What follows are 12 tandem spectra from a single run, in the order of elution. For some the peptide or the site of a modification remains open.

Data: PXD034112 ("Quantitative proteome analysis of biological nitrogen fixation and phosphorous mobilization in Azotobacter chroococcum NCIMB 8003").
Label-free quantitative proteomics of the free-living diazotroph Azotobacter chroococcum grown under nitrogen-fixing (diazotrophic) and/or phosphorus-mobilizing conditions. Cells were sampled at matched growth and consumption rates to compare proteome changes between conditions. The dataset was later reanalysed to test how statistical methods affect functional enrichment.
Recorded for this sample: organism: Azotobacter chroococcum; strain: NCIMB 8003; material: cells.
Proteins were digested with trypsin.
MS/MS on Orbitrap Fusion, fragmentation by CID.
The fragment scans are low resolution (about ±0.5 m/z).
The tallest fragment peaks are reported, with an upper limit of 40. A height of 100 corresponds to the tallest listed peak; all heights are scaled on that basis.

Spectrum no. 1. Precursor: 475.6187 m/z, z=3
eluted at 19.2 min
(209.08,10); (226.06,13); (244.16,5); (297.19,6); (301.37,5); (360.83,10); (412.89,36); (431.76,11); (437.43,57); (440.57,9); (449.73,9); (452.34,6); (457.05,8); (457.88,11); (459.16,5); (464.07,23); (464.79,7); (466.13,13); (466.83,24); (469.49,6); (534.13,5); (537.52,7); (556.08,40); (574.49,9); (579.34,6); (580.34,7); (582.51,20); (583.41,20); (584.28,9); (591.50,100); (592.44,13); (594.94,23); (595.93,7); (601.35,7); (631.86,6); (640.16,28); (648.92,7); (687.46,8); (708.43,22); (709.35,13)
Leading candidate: DKATGKHQSIVIK, probability 0.99
Mods: none
Theoretical neutral mass: 1423.8147 Da
Precursor mass error: +13.7 ppm
Identified fragments: 687.46: y6, 412.89: y7++ +H, 556.08: y10++ +TGK, 591.50: y11++ +A, 437.43: y12+++ +K, 244.16: b2 +DK, 601.35: b6, 301.37: b6++, 534.13: b10++, 640.16: b12++ +VI, 582.51: y11-H2O++, 226.06: b2-H2O, 297.19: b3-H2O, 360.83: b7-H2O++, 574.49: b11-H2O++, 583.41: b11++ or b6-H2O

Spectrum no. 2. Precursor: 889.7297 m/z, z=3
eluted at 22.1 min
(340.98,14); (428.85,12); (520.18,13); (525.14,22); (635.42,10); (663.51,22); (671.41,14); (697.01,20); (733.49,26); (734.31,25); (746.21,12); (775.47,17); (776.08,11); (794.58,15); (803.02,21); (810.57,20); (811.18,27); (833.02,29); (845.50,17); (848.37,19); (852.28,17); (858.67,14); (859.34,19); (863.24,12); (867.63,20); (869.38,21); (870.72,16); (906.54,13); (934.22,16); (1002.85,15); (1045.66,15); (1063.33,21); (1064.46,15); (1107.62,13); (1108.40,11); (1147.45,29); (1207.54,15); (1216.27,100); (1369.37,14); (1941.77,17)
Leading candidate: VHHSSDDGDLPDSQQDAEEDKQSK, probability 0.90
Mods: none
Theoretical neutral mass: 2666.1328 Da
Precursor mass error: +12.9 ppm
Identified fragments: 863.24: y7, 934.22: y8 +A, 525.14: y9++ +D, 697.01: y12++ +SQQ, 803.02: y14++ +PD, 859.34: y15++ +L, 1002.85: y18++ +DGD, 1147.45: y21++ +SSD, 1216.27: y22++ +H, 811.18: y22+++, 1063.33: b10, 746.21: b14++, 867.63: b16++ +QD, 520.18: a5, 1064.46: b10 13C

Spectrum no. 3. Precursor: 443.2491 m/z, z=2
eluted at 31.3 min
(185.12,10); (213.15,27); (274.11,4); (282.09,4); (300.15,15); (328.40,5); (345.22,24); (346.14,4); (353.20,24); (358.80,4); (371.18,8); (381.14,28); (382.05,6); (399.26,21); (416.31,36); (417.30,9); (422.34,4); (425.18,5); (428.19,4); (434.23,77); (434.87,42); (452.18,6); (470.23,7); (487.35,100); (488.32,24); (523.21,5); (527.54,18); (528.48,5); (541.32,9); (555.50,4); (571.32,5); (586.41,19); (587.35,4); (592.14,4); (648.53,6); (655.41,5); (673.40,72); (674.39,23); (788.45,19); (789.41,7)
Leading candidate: PDSVAAGLR, probability 0.99
Mods: none
Theoretical neutral mass: 884.4716 Da
Precursor mass error: +13.6 ppm
Identified fragments: 345.22: y3 +GLR, 416.31: y4 +A, 487.35: y5 +A, 586.41: y6 +V, 673.40: y7 +S, 788.45: y8 +D, 213.15: b2 +PD, 300.15: b3 +S, 399.26: b4 +V, 470.23: b5 +A, 541.32: b6 +A, 655.41: y7-H2O, 282.09: b3-H2O, 381.14: b4-H2O, 452.18: b5-H2O, 523.21: b6-H2O, 185.12: a2, 434.23: precursor-H2O++, 382.05: b4-H2O 13C, 417.30: y4 13C, 488.32: y5 13C, 587.35: y6 13C, 674.39: y7 13C, 789.41: y8 13C

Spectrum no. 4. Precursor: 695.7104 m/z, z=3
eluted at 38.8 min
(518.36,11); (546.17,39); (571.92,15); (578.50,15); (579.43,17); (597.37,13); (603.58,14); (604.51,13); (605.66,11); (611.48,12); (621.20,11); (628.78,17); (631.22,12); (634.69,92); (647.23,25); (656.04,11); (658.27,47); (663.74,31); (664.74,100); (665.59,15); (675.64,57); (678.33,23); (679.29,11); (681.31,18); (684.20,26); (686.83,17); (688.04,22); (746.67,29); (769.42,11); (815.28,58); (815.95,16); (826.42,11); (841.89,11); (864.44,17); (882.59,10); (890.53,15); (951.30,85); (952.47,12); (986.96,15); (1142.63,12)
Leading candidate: IASGQHVVSRGESISSIAMR, probability 0.99
Mods: none
Theoretical neutral mass: 2084.0797 Da
Precursor mass error: +14.2 ppm
Identified fragments: 864.44: y8, 815.28: y15++, 951.30: y18++ +SGQ, 634.69: y18+++, 986.96: y19++ +A, 658.27: y19+++, 518.36: b10++, 611.48: b12++ +GE, 890.53: b18++, 647.23: y12++ or y6-NH3

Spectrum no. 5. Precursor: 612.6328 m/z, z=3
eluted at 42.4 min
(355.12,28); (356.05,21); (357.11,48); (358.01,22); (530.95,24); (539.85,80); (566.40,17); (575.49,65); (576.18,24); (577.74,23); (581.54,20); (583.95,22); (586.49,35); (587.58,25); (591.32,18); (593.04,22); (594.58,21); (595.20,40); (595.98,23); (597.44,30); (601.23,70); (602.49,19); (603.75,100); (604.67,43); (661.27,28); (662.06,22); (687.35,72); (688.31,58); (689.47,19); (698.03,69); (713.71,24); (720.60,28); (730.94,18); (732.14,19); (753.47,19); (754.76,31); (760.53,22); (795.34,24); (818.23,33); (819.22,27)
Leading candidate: TQSAAC(+57.02)VMTQAPGTVDAK, probability 0.60; else anything else, probability 0.40
Identified fragments: 687.35: y7, 760.53: y15++, 539.85: b10++, 575.49: b11++ +A, 530.95: b10-H2O++, 566.40: b11-H2O++

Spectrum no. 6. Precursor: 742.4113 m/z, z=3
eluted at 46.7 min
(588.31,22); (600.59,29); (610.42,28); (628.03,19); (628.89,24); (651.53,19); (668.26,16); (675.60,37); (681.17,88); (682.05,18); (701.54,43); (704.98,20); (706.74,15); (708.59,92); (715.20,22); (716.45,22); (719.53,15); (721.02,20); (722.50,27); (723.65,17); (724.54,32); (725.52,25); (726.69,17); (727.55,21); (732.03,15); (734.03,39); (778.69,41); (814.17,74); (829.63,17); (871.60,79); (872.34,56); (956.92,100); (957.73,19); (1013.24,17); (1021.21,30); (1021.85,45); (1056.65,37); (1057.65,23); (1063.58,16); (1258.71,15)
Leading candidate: IAEGLDAAGRAQQDLKLAQEK, probability 0.99
Mods: none
Theoretical neutral mass: 2224.1812 Da
Precursor mass error: +13.9 ppm
Identified fragments: 588.31: y5, 716.45: y6 +K, 829.63: y7 +L, 778.69: y14++, 814.17: y15++ +A, 871.60: y16++ +D, 956.92: y18++ +GL, 1021.21: y19++ +E, 681.17: y19+++, 1056.65: y20++ +A, 704.98: y20+++

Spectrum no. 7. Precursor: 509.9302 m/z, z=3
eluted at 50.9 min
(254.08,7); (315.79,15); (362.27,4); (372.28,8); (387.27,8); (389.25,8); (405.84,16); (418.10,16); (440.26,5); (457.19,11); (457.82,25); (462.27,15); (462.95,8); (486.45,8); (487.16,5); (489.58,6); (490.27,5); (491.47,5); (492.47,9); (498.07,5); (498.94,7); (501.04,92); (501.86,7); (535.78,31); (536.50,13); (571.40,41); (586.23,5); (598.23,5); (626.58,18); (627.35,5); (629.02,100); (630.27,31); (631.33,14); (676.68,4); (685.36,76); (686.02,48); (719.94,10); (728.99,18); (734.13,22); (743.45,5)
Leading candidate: ASLDAFLSDHPQAR, probability 0.99
Mods: none
Theoretical neutral mass: 1526.7478 Da
Precursor mass error: +13.7 ppm
Identified fragments: 362.27: y6++, 405.84: y7++ +S, 462.27: y8++ +L, 535.78: y9++ +F, 571.40: y10++ +A, 629.02: y11++ +D, 685.36: y12++ +L, 728.99: y13++ +S, 486.45: y13+++, 387.27: b4, 719.94: y13-H2O++, 254.08: b3-H2O, 440.26: b5-H2O

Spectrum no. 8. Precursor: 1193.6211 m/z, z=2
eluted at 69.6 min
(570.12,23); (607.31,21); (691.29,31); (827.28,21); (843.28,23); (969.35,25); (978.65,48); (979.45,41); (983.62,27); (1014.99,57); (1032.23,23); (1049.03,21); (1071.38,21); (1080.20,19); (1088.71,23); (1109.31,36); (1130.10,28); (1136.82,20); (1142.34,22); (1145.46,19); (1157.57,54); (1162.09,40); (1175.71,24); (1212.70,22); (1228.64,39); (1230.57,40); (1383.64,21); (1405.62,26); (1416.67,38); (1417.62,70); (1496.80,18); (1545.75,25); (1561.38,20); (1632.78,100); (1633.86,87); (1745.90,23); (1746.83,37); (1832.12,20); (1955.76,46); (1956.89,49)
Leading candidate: VFIAPLLSESTASENHESIWR, probability 0.90
Mods: none
Theoretical neutral mass: 2385.1965 Da
Precursor mass error: +13.1 ppm
Identified fragments: 827.28: y6, 1157.57: y9 +SEN, 1228.64: y10 +A, 1416.67: y12 +ST, 1545.75: y13 +E, 1632.78: y14 +S, 1745.90: y15 +L, 978.65: y17++ +PL, 1212.70: b12-NH3, 1633.86: y14 13C

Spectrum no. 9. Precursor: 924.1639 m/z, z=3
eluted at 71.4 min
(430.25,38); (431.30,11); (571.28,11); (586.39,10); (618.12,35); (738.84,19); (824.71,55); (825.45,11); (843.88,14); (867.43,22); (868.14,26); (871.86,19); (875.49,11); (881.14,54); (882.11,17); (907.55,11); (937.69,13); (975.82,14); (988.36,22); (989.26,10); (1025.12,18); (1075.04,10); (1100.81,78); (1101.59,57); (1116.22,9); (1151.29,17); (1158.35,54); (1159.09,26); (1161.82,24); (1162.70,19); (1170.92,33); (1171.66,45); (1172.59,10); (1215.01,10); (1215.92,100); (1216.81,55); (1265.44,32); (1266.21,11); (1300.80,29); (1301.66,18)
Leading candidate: VAAVDDPQTLLGDLQPTGERYTLAAR, probability 0.90
Mods: none
Theoretical neutral mass: 2769.4297 Da
Precursor mass error: +14.5 ppm
Identified fragments: 430.25: y4, 618.12: y11++, 738.84: y13++ +LQ, 824.71: y15++ +GD, 881.14: y16++ +L, 937.69: y17++ +L, 988.36: y18++ +T, 1100.81: y20++ +PQ, 1158.35: y21++ +D, 1215.92: y22++ +D, 1265.44: y23++ +V, 843.88: y23+++, 1300.80: y24++ +A, 571.28: b6, 868.14: b17++, 1170.92: b22++, 431.30: y4 13C

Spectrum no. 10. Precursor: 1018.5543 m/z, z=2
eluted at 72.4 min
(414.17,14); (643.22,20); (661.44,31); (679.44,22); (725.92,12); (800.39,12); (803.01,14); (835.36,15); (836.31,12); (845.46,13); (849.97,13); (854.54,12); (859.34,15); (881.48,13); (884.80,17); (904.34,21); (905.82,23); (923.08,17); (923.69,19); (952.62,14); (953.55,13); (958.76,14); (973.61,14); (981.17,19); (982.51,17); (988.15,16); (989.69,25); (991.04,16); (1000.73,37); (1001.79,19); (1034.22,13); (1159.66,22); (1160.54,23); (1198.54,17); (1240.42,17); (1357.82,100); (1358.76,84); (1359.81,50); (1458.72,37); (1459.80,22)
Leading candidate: TVETFTPTPLLFTQGAANK, probability 0.90
Mods: none
Theoretical neutral mass: 2035.0626 Da
Precursor mass error: +15.4 ppm
Identified fragments: 1159.66: y11, 1357.82: y13 +PT, 1458.72: y14 +T, 679.44: b6, 661.44: b6-H2O, 859.34: b8-H2O, 1358.76: y13 13C, 1459.80: y14 13C

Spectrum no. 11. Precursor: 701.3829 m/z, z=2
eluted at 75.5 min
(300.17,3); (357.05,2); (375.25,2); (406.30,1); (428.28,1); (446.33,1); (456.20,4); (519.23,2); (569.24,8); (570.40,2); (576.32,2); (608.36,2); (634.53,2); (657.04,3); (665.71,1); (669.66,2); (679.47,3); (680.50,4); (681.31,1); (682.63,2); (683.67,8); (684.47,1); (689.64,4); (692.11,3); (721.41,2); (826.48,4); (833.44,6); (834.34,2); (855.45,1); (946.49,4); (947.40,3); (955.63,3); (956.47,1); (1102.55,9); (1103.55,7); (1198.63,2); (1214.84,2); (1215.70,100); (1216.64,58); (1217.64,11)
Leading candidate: WVAVLQEEFLPA, probability 0.85; else VWAVLQEEFLPA, probability 0.15
Two adjacent residues could be the other way round.
Mods: none
Theoretical neutral mass: 1400.7340 Da
Precursor mass error: +12.3 ppm
Identified fragments (first sequence): 300.17: y3 +LPA, 576.32: y5 +EF, 833.44: y7 +QE, 946.49: y8 +L, 1215.70: y11 +VAV, 357.05: b3 +WVA, 456.20: b4 +V, 569.24: b5 +L, 826.48: b7 +QE, 955.63: b8 +E, 1102.55: b9 +F, 679.47: b6-H2O, 680.50: b6-NH3, 570.40: b5 13C, 681.31: b6-NH3 13C, 834.34: y7 13C, 947.40: y8 13C, 956.47: b8 13C, 1103.55: b9 13C, 1216.64: y11 13C

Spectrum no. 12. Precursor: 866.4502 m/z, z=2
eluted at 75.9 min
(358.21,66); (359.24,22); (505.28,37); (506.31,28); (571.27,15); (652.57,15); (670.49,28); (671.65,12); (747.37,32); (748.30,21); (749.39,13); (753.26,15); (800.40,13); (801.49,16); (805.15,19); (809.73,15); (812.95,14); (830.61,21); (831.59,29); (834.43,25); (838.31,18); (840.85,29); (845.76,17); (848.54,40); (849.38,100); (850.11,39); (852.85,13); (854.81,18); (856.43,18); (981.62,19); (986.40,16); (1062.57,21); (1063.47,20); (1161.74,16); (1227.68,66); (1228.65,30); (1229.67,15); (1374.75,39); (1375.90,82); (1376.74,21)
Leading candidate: VTLEQVGEELEFPEL, probability 0.90
Mods: none
Theoretical neutral mass: 1730.8614 Da
Precursor mass error: +14.1 ppm
Identified fragments: 358.21: y3 +PEL, 505.28: y4 +F, 747.37: y6 +LE, 1062.57: y9 +GEE, 1161.74: y10 +V, 571.27: b5, 670.49: b6 +V, 856.43: b8 +GE, 1227.68: b11 +ELE, 1374.75: b12 +F, 359.24: y3 13C, 671.65: b6 13C, 1228.65: b11 13C